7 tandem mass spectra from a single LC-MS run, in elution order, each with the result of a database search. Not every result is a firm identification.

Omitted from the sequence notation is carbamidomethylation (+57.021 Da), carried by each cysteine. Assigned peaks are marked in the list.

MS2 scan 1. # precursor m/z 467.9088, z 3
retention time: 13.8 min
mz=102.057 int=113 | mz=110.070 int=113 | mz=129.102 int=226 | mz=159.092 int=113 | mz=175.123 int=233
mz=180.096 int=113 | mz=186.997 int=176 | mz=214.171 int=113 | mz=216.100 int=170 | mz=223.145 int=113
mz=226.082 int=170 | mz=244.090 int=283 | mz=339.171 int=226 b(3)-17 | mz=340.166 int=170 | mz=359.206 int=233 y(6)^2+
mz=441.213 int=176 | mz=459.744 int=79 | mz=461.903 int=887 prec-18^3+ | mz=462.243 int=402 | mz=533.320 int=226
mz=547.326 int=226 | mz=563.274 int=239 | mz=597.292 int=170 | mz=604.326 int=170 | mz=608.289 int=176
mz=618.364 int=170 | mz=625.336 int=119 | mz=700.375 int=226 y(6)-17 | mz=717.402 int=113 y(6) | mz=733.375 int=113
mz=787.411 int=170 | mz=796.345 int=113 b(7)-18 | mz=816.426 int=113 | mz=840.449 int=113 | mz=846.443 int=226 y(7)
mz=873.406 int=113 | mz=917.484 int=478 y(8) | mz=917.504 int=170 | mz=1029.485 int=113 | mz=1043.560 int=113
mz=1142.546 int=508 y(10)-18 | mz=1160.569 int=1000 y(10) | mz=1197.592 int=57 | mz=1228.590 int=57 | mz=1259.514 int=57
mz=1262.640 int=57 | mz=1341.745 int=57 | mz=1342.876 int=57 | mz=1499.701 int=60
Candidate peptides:
* QLNEAEEVASRR | 0.80

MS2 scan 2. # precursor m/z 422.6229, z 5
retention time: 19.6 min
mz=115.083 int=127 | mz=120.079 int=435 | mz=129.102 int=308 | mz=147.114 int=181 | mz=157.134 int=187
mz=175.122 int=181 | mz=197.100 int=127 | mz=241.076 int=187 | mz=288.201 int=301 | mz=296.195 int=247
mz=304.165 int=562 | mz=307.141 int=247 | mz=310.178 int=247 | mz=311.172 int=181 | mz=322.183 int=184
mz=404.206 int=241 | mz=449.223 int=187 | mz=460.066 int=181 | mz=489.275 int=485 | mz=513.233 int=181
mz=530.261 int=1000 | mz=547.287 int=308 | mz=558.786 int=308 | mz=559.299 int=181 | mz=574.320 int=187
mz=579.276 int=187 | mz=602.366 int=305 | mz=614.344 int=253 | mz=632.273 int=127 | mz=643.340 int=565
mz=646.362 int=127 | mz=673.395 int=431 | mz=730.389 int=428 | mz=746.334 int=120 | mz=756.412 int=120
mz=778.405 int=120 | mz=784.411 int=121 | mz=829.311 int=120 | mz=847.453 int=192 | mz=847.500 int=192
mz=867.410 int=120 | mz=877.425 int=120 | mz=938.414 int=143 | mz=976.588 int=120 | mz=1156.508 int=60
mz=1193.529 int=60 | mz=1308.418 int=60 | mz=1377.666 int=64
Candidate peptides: not identified

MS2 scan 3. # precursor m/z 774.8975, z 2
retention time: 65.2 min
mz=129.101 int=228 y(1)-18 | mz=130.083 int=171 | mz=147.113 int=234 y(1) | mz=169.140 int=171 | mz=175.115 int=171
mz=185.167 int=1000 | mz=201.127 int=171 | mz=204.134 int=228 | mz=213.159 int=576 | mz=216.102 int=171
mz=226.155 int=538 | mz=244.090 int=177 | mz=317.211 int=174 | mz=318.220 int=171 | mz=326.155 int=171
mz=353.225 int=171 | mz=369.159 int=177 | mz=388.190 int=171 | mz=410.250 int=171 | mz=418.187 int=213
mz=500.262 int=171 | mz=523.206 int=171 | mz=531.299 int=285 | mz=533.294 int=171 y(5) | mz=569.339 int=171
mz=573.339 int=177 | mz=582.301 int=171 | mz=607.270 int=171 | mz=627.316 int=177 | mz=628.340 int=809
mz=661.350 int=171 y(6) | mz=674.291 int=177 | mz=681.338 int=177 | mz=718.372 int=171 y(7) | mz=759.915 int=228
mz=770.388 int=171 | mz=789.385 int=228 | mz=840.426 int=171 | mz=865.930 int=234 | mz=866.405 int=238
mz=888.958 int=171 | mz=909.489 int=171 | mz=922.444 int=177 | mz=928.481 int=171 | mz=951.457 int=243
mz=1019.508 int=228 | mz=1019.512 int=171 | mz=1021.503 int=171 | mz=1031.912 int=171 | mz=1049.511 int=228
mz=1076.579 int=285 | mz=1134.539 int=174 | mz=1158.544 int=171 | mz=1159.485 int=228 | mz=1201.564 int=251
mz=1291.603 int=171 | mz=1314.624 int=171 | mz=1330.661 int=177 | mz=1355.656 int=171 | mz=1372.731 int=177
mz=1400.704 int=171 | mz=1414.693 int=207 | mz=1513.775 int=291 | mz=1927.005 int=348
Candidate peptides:
* KMVACLQGQIGTDK | 0.70

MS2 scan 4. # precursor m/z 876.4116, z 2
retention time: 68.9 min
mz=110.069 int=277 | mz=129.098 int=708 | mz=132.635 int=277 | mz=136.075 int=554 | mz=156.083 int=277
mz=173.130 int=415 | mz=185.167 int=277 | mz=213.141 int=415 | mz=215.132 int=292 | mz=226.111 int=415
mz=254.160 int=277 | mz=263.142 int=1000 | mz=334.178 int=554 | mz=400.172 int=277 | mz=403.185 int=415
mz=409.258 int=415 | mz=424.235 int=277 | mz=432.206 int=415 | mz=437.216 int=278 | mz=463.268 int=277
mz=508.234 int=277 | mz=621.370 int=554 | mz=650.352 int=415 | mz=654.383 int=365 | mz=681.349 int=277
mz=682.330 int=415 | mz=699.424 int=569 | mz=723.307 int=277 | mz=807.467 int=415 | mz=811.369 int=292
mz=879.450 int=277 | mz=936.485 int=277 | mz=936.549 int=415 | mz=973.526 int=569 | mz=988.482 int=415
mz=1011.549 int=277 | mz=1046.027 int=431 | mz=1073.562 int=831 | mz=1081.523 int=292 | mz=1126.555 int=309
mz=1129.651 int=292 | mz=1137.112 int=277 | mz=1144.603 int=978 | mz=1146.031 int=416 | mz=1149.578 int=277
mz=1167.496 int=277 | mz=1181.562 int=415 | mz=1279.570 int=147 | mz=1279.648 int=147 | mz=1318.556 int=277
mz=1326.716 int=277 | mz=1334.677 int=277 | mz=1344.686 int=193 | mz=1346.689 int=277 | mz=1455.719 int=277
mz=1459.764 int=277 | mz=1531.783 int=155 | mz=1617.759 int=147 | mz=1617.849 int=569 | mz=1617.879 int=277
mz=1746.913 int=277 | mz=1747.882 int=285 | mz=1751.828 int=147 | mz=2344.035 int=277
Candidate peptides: no reliable match

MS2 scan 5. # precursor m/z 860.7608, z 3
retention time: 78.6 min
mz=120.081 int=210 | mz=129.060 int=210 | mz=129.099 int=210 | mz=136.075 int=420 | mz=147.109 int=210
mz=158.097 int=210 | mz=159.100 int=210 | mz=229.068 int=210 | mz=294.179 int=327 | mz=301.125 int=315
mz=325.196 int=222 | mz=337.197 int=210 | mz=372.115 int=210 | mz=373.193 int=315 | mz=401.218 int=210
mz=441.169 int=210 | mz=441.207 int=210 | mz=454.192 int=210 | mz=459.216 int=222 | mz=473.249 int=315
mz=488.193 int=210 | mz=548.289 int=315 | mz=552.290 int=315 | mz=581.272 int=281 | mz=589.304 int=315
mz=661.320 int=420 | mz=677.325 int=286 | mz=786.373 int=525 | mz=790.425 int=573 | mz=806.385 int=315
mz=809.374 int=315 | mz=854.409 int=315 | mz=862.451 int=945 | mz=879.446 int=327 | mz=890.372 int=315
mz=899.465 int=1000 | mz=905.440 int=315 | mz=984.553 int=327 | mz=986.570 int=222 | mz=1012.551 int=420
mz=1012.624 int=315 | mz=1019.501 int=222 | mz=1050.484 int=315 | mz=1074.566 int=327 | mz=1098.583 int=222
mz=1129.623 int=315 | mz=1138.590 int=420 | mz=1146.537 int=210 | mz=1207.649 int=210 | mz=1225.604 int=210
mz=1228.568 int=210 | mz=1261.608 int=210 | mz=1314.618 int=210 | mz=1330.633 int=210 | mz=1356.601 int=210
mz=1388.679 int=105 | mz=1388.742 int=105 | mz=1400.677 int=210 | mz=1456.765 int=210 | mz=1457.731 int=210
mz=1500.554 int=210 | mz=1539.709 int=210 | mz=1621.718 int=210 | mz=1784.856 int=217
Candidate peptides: no peptide assigned

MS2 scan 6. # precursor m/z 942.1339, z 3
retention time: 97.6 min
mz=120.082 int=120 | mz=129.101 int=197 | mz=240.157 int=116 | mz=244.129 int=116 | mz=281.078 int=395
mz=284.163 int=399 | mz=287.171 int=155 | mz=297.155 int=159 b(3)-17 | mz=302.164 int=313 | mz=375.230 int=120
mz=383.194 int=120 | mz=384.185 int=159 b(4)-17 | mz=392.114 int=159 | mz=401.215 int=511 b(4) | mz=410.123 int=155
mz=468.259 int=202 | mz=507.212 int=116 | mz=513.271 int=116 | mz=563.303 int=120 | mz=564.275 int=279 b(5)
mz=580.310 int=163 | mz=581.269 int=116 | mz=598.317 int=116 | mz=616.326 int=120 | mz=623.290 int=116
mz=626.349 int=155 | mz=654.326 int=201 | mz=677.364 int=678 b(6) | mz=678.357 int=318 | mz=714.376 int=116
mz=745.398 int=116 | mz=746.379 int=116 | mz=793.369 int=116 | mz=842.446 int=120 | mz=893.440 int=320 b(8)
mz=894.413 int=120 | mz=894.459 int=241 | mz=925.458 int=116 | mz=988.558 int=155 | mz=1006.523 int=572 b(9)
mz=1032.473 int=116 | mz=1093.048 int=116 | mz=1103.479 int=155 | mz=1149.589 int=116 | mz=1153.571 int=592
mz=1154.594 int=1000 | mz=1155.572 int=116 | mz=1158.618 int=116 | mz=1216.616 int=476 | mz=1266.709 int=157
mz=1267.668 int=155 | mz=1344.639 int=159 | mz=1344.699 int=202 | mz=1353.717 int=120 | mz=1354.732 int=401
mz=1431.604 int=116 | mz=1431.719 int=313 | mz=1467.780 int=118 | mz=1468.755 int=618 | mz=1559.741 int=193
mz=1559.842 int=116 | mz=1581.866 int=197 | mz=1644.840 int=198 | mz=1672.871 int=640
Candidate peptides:
* KQGSYLDTLGDLTEVMAEKEELAQR | 0.40

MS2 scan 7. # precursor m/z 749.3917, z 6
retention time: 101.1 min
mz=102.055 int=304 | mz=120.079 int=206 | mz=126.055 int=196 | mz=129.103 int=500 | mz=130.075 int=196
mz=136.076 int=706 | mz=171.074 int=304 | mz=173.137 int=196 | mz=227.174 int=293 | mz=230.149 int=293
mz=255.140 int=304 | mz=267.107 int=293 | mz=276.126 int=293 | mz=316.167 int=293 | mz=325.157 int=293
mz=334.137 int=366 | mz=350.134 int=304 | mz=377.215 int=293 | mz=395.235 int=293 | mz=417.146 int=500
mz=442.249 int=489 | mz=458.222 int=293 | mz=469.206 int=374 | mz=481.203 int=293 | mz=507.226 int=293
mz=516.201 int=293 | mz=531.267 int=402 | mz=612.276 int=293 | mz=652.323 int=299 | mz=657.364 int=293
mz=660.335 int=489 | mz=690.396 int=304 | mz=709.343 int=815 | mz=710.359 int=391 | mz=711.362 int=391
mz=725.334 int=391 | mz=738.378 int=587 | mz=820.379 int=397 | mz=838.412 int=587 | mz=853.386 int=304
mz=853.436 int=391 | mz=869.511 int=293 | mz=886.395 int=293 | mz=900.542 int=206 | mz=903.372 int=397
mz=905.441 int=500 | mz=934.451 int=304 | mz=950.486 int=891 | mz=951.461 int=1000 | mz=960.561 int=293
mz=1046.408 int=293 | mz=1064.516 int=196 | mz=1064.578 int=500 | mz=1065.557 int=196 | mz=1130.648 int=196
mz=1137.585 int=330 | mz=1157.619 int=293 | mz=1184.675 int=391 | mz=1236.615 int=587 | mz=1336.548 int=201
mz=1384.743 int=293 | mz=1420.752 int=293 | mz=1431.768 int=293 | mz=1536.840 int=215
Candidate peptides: unknown

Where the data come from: This one is from Cyprinus carpio. Mucus solubilized in urea/thiourea/CHAPS lysis buffer, sonicated; 1D SDS-PAGE, silver staining, in-gel trypsin digestion; nano-LC on a 25 cm PepMap C18 column, TripleTOF 5600+ with IDA library runs and SWATH quantification. Digestion enzyme: trypsin. The experiment used TripleTOF 5600 as its mass spectrometer.